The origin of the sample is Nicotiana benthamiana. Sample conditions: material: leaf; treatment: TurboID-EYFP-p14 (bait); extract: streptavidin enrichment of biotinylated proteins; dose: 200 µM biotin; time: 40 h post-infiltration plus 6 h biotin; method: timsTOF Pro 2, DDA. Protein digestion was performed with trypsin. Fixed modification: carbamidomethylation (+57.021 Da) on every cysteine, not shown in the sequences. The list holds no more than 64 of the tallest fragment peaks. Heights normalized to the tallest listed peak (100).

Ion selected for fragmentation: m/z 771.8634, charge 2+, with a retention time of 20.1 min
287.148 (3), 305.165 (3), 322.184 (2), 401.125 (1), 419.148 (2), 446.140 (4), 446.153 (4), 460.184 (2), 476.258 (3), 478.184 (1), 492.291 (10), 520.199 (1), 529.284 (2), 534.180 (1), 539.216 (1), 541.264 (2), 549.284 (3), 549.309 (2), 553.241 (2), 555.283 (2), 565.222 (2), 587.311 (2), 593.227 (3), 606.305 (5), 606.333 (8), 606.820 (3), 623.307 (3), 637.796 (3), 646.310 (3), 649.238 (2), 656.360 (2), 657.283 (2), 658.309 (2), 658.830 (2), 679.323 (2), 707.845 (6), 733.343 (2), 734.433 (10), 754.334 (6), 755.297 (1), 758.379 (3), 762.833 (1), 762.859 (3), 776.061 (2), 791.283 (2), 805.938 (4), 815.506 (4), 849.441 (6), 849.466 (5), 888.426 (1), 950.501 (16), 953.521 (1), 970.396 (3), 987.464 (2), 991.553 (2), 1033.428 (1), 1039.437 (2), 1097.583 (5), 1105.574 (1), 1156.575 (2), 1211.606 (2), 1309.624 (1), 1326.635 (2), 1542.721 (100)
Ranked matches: {"(+42.01)-SSDNFTDKNAVFR": 0.99}
Mods: acetylation on the N-terminus; Formula: C66H99N19O24; Calculated monoisotopic mass: 1541.7110 Da; Backbone bonds with an ion: 9 of 12; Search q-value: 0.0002; Observed mass: 1541.712 Da
Interpreted peaks: y(2)-NH3+ at 305.165; y(2)+ at 322.184; b(4)+ at 446.153; y(4)+ at 492.291; y(9)++ at 549.284; a(5)+ at 565.222; b(5)+ at 593.227; y(10)++ at 606.305; y(5)+ at 606.333; y(6)+ at 734.433; parent-H2O++ at 762.859; b(7)-H2O+ at 791.283; y(7)+ at 849.466; y(8)+ at 950.501; b(9)-H2O+ at 1033.428; y(9)+ at 1097.583; y(10)+ at 1211.606; y(11)-NH3+ at 1309.624; y(11)+ at 1326.635; parent+ at 1542.721